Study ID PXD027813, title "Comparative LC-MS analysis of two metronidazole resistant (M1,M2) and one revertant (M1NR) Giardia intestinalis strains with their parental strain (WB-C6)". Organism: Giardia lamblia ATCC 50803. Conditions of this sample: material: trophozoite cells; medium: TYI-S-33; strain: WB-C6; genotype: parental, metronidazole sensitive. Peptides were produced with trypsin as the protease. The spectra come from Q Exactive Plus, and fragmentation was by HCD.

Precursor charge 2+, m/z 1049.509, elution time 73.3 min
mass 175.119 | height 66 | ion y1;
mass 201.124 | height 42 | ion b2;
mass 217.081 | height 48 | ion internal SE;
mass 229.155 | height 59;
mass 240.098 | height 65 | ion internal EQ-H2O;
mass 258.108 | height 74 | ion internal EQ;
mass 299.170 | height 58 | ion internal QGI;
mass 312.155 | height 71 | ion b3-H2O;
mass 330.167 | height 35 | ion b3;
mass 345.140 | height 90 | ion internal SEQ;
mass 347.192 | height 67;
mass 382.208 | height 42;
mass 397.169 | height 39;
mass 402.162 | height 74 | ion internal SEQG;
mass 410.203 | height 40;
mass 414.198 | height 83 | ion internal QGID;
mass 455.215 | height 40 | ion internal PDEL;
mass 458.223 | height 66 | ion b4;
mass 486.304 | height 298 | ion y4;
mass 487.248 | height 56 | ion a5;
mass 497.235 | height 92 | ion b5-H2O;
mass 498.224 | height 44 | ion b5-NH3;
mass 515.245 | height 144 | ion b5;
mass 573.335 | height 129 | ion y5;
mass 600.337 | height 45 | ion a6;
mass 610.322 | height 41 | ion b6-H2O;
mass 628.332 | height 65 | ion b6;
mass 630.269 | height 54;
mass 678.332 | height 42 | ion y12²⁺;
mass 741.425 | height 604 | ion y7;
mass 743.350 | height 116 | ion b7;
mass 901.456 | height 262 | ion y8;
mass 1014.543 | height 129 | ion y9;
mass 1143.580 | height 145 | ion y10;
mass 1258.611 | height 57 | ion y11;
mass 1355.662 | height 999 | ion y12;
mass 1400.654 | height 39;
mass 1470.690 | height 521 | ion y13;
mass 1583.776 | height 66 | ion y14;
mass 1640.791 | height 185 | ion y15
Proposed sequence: ISEQGIDPDELC(cam)PASPTLR [high, 99%]
Elemental formula: C88H144N24O33S
Cleavages seen: 14 of 18
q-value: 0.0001
Protein's organism: Giardia intestinalis